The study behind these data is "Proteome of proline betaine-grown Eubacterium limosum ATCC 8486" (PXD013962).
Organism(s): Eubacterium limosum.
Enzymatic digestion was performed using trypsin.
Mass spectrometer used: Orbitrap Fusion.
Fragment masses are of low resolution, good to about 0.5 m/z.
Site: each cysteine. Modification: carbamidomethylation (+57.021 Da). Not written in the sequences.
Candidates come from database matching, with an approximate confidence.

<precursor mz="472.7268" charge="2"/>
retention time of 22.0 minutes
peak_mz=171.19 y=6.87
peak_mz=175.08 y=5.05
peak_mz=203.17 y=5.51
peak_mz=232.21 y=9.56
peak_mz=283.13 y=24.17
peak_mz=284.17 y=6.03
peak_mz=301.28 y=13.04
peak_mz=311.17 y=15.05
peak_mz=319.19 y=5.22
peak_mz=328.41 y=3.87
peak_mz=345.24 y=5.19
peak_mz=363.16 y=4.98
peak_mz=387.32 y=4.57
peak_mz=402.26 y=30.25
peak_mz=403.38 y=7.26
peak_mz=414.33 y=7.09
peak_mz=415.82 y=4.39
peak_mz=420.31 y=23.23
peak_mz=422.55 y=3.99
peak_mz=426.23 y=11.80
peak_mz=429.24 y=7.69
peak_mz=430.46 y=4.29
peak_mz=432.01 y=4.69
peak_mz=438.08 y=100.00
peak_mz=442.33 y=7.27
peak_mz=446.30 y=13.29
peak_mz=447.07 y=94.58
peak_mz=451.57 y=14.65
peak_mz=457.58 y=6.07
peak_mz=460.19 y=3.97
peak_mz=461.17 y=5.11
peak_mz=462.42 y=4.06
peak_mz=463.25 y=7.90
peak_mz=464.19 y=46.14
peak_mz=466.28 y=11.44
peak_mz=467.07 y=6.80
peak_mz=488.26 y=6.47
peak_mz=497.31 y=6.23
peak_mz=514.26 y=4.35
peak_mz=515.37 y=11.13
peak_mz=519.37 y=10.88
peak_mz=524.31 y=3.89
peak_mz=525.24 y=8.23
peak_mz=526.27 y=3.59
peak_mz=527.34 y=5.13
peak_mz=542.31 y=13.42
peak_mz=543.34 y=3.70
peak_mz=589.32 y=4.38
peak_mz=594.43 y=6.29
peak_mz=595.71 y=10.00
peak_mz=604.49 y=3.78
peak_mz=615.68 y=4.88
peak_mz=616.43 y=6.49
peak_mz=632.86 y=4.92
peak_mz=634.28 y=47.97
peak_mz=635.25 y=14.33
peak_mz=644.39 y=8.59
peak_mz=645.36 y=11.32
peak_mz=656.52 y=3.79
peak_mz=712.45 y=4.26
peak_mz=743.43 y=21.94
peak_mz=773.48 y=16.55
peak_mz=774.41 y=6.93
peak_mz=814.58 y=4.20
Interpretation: FYDVTSGR
How sure: firm, 99%
Modifications: none
Elemental formula: C42H61N11O14
Error: -1.0 ppm
Explained intensity: 32%
Cleavages seen: 6 of 7
Measured neutral mass: 943.439 Da
Stretches of unproven order: F1-Y2
Explained peaks:
- 175.08: y(1)
- 232.21: y(2)
- 283.13: a(2)
- 301.28: y(3)-H2O
- 311.17: b(2)
- 319.19: y(3)
- 420.31: y(4)
- 426.23: b(3)
- 464.19: prec-H2O++
- 497.31: a(4)
- 519.37: y(5)
- 525.24: b(4)
- 526.27: b(4) isotope
- 616.43: y(6)-H2O
- 634.28: y(6)
- 635.25: y(6) isotope